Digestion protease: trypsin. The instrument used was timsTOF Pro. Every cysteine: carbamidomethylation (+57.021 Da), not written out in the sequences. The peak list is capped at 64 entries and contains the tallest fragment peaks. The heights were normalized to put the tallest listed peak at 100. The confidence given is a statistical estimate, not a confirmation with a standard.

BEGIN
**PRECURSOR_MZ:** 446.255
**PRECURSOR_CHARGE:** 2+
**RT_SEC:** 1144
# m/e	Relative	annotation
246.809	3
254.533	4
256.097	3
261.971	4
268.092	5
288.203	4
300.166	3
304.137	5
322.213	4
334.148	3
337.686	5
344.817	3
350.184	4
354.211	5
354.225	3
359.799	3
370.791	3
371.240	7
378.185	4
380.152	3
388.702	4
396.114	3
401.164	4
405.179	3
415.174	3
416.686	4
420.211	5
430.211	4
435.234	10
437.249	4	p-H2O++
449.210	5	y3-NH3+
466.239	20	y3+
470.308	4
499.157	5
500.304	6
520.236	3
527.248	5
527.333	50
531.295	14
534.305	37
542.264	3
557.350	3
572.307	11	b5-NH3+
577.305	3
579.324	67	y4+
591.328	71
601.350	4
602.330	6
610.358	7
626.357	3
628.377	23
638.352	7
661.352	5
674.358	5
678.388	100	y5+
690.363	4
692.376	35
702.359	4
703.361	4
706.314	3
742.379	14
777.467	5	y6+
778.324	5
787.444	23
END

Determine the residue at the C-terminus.
The residue is arginine (R).

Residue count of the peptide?
7 residues in total.

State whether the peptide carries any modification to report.
None.

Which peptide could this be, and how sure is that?
NVVLYQR, 90%